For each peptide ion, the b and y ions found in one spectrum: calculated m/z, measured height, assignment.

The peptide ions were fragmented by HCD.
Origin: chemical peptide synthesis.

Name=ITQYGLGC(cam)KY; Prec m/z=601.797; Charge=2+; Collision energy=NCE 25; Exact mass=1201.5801
#m/e  Relative intensity  Annotation
1089.503  67  y9
1021.514  4  b9
988.456  76  y8
893.419  5  b8
860.397  100  y7
733.388  2  b7
697.334  73  y6
676.366  7  b6
640.312  14  y5
563.282  6  b5
545.255  33  y9²⁺
527.228  44  y4
511.260  2  b9²⁺
506.261  9  b4
494.731  28  y8²⁺
470.207  8  y3
343.198  16  b3
310.176  17  y2
215.139  40  b2
182.081  9  y1
END

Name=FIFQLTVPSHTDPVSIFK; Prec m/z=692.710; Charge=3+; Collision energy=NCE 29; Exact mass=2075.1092
#m/e  Relative intensity  Annotation
1540.837  2  y14
1427.753  4  y13
1326.705  5  y12
1227.637  64  y11
1130.584  5  y10
1043.552  4  y9
965.509  2  b17²⁺
965.028  2  y17²⁺
908.486  38  y16²⁺
906.493  13  y8
891.975  1  b16²⁺
834.951  11  y15²⁺
805.445  7  y7
770.922  47  y14²⁺
750.419  2  b6
714.380  24  y13²⁺
693.856  5  b12²⁺
690.419  34  y6
663.856  18  y12²⁺
649.371  4  b5
614.322  100  y11²⁺
565.796  4  y10²⁺
536.287  9  b4
522.280  11  y9²⁺
494.297  5  y4
408.228  8  b3
407.265  2  y3
294.181  18  y2
261.160  57  b2
147.113  8  y1
END

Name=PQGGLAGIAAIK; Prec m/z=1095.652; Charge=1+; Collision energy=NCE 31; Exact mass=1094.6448
#m/e  Relative intensity  Annotation
998.599  8  y11
949.547  50  b11
870.541  53  y10
836.462  100  b10
813.519  13  y9
765.425  80  b9
756.498  7  y8
694.388  93  b8
643.414  41  y7
581.304  64  b7
572.377  61  y6
524.283  58  b6
515.355  15  y5
453.246  58  b5
402.271  37  y4
340.162  28  b4
331.234  8  y3
283.140  17  b3
260.197  9  y2
226.119  37  b2
147.113  6  y1
END

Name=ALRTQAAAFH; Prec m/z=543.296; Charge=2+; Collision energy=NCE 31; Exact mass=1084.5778
#m/e  Relative intensity  Annotation
930.516  49  b9
783.447  29  b8
712.410  8  b7
641.373  4  b6
445.219  2  y4
392.227  2  b8²⁺
374.182  6  y3
356.709  4  b7²⁺
341.230  2  b3
303.145  22  y2
156.077  100  y1
END

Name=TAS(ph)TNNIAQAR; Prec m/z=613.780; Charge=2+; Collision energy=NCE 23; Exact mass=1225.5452
#m/e  Relative intensity  Annotation
1054.468  35  y9
1052.441  4  b10
981.404  4  b9
887.469  19  y8
853.345  5  b8
786.422  29  y7
782.308  23  b7
672.379  27  y6
669.224  8  b6
563.256  7  y10²⁺
558.336  25  y5
555.181  5  b5
527.737  18  y9²⁺
445.252  100  y4
374.215  27  y3
340.090  8  b3
246.156  28  y2
175.119  11  y1
173.092  28  b2
END

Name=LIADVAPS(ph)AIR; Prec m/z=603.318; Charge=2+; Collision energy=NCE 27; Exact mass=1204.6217
#m/e  Relative intensity  Annotation
1092.545  4  y10
979.461  100  y9
908.424  28  y8
793.397  19  y7
694.328  38  y6
623.291  26  y5
583.345  7  b6
546.776  2  y10²⁺
526.238  5  y4
512.308  9  b5
490.234  2  y9²⁺
413.239  21  b4
397.202  3  y7²⁺
359.240  3  y3
312.149  3  y5²⁺
298.213  12  b3
288.203  2  y2
227.175  67  b2
175.119  6  y1
END

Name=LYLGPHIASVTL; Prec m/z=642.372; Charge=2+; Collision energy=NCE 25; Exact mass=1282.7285
#m/e  Relative intensity  Annotation
1170.652  4  y11
1152.641  39  b11
1051.594  98  b10
1007.588  29  y10
952.525  21  b9
894.504  21  y9
865.493  14  b8
837.483  6  y8
794.456  11  b7
681.372  2  b6
585.830  2  y11²⁺
576.824  33  b11²⁺
526.300  8  b10²⁺
504.298  7  y10²⁺
476.766  4  b9²⁺
447.260  2  b4
419.250  3  y4
390.239  7  b3
332.218  2  y3
277.155  37  b2
233.150  100  y2
132.102  25  y1
END

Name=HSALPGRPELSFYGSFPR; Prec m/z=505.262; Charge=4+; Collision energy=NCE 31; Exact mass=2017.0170
#m/e  Relative intensity  Annotation
1145.606  4  b11
873.425  2  y7
726.357  24  y6
719.395  6  b7
646.841  25  b12²⁺
573.307  46  b11²⁺
563.294  100  y5
537.274  6  y9²⁺
529.791  11  b10²⁺
506.272  36  y4
473.249  9  b9²⁺
419.240  15  y3
409.219  18  b4
363.682  3  y6²⁺
360.201  1  b7²⁺
296.135  9  b3
272.172  20  y2
225.098  19  b2
210.124  2  y3²⁺
175.119  7  y1
END

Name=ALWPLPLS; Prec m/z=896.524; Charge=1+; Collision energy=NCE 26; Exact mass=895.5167
#m/e  Relative intensity  Annotation
791.481  10  b7
712.403  32  y6
678.397  5  b6
581.345  26  b5
526.324  100  y5
468.261  39  b4
429.271  3  y4
371.208  21  b3
316.187  88  y3
END

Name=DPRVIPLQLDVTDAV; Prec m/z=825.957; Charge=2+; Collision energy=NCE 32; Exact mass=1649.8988
#m/e  Relative intensity  Annotation
1462.790  3  b13
1347.763  11  b12
1246.715  11  b11
1147.647  36  b10
1070.573  6  y10
1032.620  67  b9
919.536  30  b8
791.477  25  b7
768.443  1  y14²⁺
767.417  7  b14²⁺
732.377  2  y7
678.393  2  b6
674.385  7  b12²⁺
623.861  5  b11²⁺
581.341  100  b5
574.327  19  b10²⁺
516.814  27  b9²⁺
504.266  2  y5
468.257  7  b4
460.272  42  b8²⁺
405.198  11  y4
396.242  7  b7²⁺
369.188  5  b3
304.150  5  y3
189.123  24  y2
118.086  6  y1
END

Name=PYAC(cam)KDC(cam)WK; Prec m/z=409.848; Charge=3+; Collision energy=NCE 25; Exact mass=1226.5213
#m/e  Relative intensity  Annotation
967.412  3  y7
896.375  12  y6
736.345  13  y5
608.250  22  y4
565.742  100  y8²⁺
541.215  2  b8²⁺
493.223  13  y3
492.191  3  b4
484.210  61  y7²⁺
448.691  22  y6²⁺
448.175  1  b7²⁺
368.160  5  b6²⁺
333.192  5  y2
332.160  6  b3
304.628  1  y4²⁺
261.123  9  b2
147.113  7  y1
END